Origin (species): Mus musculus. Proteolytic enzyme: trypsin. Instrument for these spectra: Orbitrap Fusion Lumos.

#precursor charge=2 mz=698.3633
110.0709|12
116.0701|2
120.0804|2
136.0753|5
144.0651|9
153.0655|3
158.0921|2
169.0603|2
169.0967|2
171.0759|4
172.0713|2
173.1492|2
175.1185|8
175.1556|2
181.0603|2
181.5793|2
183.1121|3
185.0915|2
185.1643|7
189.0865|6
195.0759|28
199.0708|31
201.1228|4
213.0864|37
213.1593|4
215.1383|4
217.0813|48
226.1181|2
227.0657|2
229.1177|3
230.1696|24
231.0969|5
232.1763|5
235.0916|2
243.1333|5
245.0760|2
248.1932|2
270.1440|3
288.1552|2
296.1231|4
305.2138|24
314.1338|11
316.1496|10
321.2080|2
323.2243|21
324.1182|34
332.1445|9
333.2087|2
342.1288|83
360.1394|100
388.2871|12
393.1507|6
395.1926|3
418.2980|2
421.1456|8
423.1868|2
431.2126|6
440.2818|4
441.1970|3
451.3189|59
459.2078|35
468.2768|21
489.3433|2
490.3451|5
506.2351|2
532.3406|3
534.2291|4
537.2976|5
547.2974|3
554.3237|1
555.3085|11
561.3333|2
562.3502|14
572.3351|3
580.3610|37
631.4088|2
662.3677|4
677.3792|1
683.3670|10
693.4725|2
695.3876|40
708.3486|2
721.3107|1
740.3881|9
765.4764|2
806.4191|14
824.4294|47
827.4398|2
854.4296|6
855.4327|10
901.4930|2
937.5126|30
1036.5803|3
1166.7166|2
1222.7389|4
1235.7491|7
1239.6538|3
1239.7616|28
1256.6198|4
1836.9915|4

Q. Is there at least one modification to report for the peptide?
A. Reportable modification: yes; acetylation on the N-terminus and a TMTpro tag on K9.

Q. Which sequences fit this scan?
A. (+42.01)-TSEVIEDEK(+304.21)
Estimated confidence: 0.99
Other possibilities: nothing close

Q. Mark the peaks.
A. 116.0701 -> a1, 144.0651 -> b1, 185.1643 -> internal-VI-CO, 189.0865 -> internal-SE-CO, 199.0708 -> internal-SE-H2O, 201.1228 -> internal-EV-CO, 213.0864 -> b2-H2O, 213.1593 -> internal-VI, 215.1383 -> internal-IE-CO, 217.0813 -> internal-SE, 227.0657 -> internal-ED-H2O, 229.1177 -> internal-EV, 231.0969 -> b2, 243.1333 -> internal-IE, 245.0760 -> internal-ED, 305.2138 -> intact tag, 316.1496 -> internal-SEV, 332.1445 -> a3, 342.1288 -> b3-H2O, 360.1394 -> b3, 431.2126 -> a4, 441.1970 -> b4-H2O, 451.3189 -> y1, 459.2078 -> b4, 562.3502 -> y2-H2O, 580.3610 -> y2, 677.3792 -> y3-H2O, 695.3876 -> y3, 806.4191 -> y4-H2O, 824.4294 -> y4, 937.5126 -> y5, 1036.5803 -> y6

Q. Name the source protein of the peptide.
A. N-terminal Xaa-Pro-Lys N-methyltransferase 1 (Ntmt1, Q8R2U4), residues 2 to 10.

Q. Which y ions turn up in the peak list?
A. y1, y2, y3, y4, y5 and y6.

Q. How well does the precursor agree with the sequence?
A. Expected m/z 698.3623; deviation +1.4 ppm.

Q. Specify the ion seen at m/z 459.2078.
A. It is b4 at m/z 459.2078: the first 4 residues (TSEV), charge 1+.